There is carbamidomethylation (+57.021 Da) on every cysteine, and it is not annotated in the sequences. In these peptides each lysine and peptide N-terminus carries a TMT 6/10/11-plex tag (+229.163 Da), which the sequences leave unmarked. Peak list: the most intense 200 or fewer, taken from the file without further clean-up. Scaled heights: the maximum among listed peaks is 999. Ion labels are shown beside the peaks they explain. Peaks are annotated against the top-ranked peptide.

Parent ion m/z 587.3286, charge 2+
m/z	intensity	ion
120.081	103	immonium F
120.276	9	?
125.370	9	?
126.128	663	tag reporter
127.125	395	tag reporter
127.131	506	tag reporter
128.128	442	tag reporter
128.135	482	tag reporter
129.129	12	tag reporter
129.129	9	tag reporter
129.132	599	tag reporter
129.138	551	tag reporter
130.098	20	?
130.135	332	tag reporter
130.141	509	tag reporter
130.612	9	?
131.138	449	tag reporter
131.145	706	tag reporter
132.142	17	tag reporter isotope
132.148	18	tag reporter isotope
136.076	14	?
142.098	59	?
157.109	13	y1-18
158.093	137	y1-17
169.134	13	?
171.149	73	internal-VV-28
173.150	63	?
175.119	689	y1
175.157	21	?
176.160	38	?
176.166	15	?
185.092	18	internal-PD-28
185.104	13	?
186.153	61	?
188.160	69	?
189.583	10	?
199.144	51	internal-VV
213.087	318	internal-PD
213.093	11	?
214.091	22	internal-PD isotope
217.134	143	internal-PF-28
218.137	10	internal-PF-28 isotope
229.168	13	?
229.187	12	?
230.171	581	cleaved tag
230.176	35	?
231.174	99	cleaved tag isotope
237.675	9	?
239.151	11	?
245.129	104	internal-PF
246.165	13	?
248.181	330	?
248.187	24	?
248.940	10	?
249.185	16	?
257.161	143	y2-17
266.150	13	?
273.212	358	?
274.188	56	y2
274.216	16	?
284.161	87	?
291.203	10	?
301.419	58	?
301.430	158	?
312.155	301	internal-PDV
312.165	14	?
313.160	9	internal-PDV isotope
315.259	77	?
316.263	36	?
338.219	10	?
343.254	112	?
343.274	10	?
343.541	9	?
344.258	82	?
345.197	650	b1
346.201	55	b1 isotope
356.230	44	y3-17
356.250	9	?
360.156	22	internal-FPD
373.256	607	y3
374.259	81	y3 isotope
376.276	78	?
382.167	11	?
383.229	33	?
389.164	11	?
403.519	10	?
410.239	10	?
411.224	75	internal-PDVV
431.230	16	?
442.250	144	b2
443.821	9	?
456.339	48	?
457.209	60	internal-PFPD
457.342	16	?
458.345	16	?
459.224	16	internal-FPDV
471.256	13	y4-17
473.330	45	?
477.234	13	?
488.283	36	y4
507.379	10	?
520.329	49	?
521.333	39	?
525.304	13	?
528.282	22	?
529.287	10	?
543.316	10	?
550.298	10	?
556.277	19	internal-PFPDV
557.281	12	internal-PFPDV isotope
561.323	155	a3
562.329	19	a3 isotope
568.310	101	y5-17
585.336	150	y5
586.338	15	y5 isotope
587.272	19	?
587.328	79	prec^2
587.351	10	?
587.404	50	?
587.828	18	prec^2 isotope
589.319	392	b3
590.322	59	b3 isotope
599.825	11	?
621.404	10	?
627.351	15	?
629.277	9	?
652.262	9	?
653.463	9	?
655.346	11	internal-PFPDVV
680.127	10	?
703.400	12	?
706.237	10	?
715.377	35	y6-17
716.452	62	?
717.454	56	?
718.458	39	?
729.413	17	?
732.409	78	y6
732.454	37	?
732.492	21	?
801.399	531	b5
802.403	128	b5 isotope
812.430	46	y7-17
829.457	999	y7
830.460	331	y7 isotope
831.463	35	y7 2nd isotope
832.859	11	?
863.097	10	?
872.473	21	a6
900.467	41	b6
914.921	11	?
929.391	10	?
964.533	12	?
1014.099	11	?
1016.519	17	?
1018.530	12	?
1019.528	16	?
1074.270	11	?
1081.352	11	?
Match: DPFPDVVR 99%
Mods: only the fixed ones
Monoisotopic mass: 1172.6393 Da
Protein match: Microtubule-associated serine/threonine-protein kinase 1 (Mast1, Q9R1L5)
Protein positions: 333-340
Organism: Mus musculus
Observed mass: 1172.643 Da

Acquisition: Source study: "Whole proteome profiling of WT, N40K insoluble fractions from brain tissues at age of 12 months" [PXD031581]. Derived from Mus musculus. Sample details: run type: fraction series; material: hippocampus; time: 12 months of age; extract: RIPA-insoluble fraction (8 M urea, 2% SDS); tmt mix: wild type and N40K transgenic; fraction: 35. Cleavage enzyme: trypsin. Note that the data were acquired on Q Exactive HF with HCD fragmentation.